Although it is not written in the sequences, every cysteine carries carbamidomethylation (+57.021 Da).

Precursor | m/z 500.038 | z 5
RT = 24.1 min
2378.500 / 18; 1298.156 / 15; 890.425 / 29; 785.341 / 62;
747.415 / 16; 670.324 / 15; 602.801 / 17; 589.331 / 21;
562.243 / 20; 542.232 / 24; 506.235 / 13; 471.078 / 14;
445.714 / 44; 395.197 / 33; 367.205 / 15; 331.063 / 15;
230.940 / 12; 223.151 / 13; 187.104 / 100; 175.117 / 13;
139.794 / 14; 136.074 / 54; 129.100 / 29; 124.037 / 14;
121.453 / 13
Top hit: HTGVM[Oxidation]VGM[Oxidation]GQKDAYVGDEAQSKR
Chance of being right: 60%
What each peak is: [(136.074, "Imm-Y"), (445.714, "y8(2+)"), (395.197, "b4"), (890.425, "y8"), (542.232, "b5"), (589.331, "y5"), (367.205, "a4"), (175.117, "y1")]

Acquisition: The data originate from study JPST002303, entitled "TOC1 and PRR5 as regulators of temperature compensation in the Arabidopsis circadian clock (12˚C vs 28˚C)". Organism: Arabidopsis thaliana. Proteins were subjected to digestion with trypsin. Instrument = Orbitrap Exploris 480; fragmentation = HCD.